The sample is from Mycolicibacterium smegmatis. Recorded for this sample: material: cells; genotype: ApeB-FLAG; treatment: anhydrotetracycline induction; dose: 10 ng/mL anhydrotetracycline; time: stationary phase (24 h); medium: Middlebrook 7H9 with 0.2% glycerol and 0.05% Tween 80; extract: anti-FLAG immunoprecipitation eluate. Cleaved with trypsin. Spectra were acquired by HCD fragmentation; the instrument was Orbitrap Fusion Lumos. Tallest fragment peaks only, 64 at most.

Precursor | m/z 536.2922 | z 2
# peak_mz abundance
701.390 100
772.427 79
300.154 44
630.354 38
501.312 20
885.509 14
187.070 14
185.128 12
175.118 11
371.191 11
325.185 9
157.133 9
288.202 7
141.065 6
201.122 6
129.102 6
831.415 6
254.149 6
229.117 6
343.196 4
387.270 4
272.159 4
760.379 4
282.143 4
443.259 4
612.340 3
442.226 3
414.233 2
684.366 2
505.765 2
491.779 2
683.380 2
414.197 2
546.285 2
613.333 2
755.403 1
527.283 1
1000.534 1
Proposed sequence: ADLAAENVLR
Match probability: 0.99
Calculated mass: 1070.5720 Da; Precursor error: -2.0 ppm; Intensity explained: 91%; Neutral mass: 1070.570 Da
Identified fragments:
  157.133 int(LA-CO)
  175.118 y1
  185.128 int(LA)
  187.070 b2
  201.122 int(DL-CO)
  229.117 int(DL)
  272.159 a3
  282.143 b3-H2O
  288.202 y2
  300.154 b3
  343.196 a4
  371.191 b4
  387.270 y3
  414.197 int(AENV)
  414.233 a5
  442.226 b5
  443.259 y8^2
  501.312 y4
  527.283 prec-H2O^2
  612.340 y5-H2O
  613.333 y5-NH3
  630.354 y5
  683.380 y6-H2O
  684.366 y6-NH3
  701.390 y6
  755.403 y7-NH3
  772.427 y7
  885.509 y8
  1000.534 y9